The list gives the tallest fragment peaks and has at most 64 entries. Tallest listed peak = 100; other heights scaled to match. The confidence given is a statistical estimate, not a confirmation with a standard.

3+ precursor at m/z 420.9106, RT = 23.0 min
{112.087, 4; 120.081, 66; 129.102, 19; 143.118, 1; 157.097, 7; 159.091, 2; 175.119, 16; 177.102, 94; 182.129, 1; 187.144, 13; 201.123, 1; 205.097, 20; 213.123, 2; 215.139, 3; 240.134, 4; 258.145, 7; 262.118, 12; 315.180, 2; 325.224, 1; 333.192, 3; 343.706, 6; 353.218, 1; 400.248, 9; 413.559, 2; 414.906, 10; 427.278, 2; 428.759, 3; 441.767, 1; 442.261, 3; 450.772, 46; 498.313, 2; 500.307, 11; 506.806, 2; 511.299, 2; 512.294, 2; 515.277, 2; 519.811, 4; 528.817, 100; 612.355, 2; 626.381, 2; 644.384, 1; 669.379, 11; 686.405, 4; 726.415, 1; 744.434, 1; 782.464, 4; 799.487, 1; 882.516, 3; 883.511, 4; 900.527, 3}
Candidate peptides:
* GFGVTLGNALRR (confidence 0.99)
Mods: none; Calculated monoisotopic mass: 1259.7099 Da; Precursor error: +0.1 ppm; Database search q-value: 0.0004; Stretches of unproven order: G1-F2, G7-R11
Assignments: y10++ at 528.817; a2 at 177.102; immonium F at 120.081; y8++ at 450.772; b2 at 205.097; internal-GV-CO at 129.102; y1 at 175.119; internal-TL-CO at 187.144; b3 at 262.118; y6-NH3 at 669.379; y9++ at 500.307; p-H2O+++ at 414.906; y7++ at 400.248; internal-GVT at 258.145; internal-GV at 157.097; y6++ at 343.706; y10-H2O++ at 519.811; internal-GVT-H2O at 240.134; y8-NH3 at 883.511; immonium R-NH3 at 112.087; y6 at 686.405; y7-NH3 at 782.464; internal-TL at 215.139; y8-NH3++ at 442.261; y4-NH3 at 498.313; y5-NH3 at 612.355; y3-NH3 at 427.278; y8-H2O++ at 441.767; internal-VT at 201.123; y7 at 799.487

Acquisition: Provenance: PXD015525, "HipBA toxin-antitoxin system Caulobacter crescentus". Sample origin: Caulobacter vibrioides NA1000. The sample: strain: NA1000; material: cells; genotype: wild type; time: exponential phase; medium: PYE; extract: SCX fraction, IMAC phosphopeptide enrichment. Proteins were subjected to digestion with trypsin. The mass spectrometer used was Q Exactive, with HCD as the fragmentation method.